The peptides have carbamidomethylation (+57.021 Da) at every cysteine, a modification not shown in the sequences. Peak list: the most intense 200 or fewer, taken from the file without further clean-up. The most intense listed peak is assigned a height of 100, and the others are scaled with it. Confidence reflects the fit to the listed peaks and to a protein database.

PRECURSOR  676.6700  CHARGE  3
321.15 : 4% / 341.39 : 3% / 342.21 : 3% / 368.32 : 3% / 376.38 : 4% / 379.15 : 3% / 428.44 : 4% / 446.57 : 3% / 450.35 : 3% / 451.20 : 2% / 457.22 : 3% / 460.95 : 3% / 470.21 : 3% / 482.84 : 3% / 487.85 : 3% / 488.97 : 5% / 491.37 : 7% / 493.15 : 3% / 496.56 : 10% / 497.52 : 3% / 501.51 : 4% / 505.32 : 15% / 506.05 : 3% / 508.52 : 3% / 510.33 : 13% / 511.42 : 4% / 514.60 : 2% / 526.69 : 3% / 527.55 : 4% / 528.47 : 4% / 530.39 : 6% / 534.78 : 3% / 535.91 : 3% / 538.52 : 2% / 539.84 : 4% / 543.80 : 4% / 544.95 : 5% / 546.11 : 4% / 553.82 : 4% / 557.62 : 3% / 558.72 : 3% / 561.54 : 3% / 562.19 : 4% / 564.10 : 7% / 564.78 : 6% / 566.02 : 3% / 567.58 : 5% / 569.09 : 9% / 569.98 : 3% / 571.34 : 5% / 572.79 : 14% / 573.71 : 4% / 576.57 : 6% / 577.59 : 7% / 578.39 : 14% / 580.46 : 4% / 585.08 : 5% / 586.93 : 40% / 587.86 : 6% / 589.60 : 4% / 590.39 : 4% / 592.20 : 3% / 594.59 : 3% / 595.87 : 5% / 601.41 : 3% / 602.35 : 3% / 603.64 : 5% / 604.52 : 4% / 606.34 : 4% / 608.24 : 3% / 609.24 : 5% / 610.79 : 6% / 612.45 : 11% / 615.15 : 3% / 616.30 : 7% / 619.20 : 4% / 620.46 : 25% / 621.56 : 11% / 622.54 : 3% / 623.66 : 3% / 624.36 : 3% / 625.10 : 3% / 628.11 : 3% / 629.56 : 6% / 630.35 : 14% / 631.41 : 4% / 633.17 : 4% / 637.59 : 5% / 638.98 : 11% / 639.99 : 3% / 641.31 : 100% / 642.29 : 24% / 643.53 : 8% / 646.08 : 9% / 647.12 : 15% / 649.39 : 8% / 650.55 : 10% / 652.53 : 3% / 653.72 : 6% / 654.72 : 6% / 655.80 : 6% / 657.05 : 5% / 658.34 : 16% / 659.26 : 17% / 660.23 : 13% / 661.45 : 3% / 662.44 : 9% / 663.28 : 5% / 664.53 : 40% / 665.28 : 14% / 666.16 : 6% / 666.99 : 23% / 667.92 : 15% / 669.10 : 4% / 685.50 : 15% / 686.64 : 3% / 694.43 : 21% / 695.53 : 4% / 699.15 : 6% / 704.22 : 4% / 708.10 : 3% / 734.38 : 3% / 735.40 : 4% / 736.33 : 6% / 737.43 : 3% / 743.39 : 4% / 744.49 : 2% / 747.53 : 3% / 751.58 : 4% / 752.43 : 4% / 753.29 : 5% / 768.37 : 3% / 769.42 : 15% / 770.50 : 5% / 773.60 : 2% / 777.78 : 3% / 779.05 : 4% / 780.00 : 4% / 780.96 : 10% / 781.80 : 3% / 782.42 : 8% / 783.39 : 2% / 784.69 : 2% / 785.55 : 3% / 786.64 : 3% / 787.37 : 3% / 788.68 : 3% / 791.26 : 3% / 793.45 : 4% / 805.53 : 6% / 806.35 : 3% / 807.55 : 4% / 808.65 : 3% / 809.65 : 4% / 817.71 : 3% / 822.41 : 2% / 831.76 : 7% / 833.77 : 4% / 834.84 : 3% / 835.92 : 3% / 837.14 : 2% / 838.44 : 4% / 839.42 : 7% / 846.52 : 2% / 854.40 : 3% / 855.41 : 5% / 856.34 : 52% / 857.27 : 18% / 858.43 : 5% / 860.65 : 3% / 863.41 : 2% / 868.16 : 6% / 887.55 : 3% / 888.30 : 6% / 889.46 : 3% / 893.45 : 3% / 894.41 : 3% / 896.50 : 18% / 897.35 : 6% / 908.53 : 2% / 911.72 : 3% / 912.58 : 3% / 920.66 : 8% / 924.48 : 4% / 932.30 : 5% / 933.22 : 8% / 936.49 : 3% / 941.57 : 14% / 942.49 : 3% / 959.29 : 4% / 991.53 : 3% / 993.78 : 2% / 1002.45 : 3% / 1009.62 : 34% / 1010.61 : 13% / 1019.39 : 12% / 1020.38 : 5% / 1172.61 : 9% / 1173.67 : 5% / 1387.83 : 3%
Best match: STLVHMLNLYSQPSYM[Oxidation]K 0.60; STIVHMLNLYSQPSYM[Oxidation]K 0.35
The I/L forms fit the peaks equally well.
Assignments (best match): [(641.31, "y5"), (856.34, "y7"), (586.93, "b10++"), (1009.62, "b9"), (642.29, "y5 13C"), (694.43, "b12++"), (896.50, "b8"), (857.27, "y7 13C"), (685.50, "b12-H2O++"), (505.32, "b9++"), (769.42, "y6"), (630.35, "b11++"), (941.57, "b16++"), (510.33, "y8++ or a5"), (1010.61, "b9 13C"), (1019.39, "y8"), (1172.61, "b10"), (920.66, "y15++"), (782.42, "b7"), (897.35, "b8 13C"), (1173.67, "b10 13C"), (770.50, "y6 13C"), (1020.38, "y8 13C"), (457.22, "y3"), (1387.83, "b12"), (783.39, "b7 13C")]

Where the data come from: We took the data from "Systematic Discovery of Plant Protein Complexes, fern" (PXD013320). Sample from Ceratopteris richardii. The sample: run type: fraction series; material: frond extract; extract: native extract, size exclusion chromatography. Protein digestion was performed with trypsin. Instrument | Orbitrap Fusion. The fragment scans are low resolution (about ±0.5 m/z).